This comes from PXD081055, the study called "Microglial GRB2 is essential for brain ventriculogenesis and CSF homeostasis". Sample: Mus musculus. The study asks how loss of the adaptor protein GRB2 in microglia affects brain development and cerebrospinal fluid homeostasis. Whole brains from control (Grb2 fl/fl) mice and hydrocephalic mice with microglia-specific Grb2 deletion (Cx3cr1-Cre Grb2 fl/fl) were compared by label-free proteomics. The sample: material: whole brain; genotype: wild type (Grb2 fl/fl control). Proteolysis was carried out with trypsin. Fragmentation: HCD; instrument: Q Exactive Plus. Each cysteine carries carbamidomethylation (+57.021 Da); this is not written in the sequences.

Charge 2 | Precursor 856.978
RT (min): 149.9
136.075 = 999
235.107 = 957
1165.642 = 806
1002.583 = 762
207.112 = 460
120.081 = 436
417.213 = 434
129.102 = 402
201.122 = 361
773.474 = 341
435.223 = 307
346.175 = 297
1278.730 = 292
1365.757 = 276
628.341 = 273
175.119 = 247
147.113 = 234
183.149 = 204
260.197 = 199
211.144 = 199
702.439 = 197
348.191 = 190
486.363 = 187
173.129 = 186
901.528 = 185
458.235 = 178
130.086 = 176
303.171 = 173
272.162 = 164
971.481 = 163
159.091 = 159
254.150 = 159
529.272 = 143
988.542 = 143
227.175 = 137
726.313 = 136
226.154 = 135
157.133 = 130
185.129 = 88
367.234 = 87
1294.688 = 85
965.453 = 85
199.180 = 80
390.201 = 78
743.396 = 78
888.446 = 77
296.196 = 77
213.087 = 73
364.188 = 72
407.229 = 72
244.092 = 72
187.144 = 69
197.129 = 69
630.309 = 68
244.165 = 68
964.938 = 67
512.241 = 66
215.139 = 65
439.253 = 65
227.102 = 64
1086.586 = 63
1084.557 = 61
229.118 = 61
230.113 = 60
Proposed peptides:
#1 YALSLYTQATDLLIK	99%
Modifications: none | Theoretical neutral mass: 1711.9396 Da | Intensity explained: 70% | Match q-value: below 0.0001 | Precursor neutral mass: 1711.941 Da | Stretches of unproven order: Y1-A2, T10-D11
Marked peaks: y1-H2O (129.102), y1-NH3 (130.086), imm(Y) (136.075), y1 (147.113), AL-CO internal (157.133), LS-CO internal (173.129), AL internal (185.129), LL-CO internal (199.180), LS internal (201.122), a2 (207.112), LL internal (227.175), DL internal (229.118), TQ internal (230.113), b2 (235.107), ALS-H2O internal (254.150), y2 (260.197), ALS internal (272.162), SLY-H2O internal (346.175), b3 (348.191), SLY internal (364.188), a4 (407.229), b4-H2O (417.213), b4 (435.223), y4 (486.363), y6 (702.439), y7 (773.474), y8 (901.528), y9 (1002.583), y10 (1165.642), y11 (1278.730), y12 (1365.757)